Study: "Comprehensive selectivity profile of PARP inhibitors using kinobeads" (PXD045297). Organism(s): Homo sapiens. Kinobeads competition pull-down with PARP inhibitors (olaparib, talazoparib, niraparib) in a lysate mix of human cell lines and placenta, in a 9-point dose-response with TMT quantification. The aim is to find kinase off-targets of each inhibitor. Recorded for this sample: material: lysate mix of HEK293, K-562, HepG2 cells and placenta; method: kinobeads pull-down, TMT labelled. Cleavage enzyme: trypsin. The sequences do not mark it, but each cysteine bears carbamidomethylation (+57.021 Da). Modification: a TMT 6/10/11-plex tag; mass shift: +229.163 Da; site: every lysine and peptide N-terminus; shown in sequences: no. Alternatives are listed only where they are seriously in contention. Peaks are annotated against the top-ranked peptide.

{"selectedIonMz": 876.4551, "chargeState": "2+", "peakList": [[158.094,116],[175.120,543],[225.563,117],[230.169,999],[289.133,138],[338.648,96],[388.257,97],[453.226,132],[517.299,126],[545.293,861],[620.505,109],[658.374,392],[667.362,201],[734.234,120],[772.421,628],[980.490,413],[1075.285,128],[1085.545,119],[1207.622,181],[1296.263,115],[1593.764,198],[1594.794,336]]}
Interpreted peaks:
m/z 175.12: y1
m/z 453.23: y3
m/z 667.36: y5
m/z 980.49: y8
m/z 1207.62: y10
m/z 545.29: b2
m/z 658.37: b3
m/z 772.42: b4
m/z 1085.55: b7
m/z 158.09: y1-17
m/z 289.13: y2-17
m/z 388.26: a1
m/z 517.30: a2
m/z 230.17: tag ion
First choice: WEINPSELTFMR (confidence 99%)
Molecular formula: C77[13C]4H123N18[15N]O22S
Precursor mass error: +2.3 ppm
Share of listed intensity explained: 80%
Backbone bonds with an ion: 6 of 11
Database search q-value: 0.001
Species: Homo sapiens
Stretches of unproven order: W1-E2, P5-E7, L8-T9, F10-M11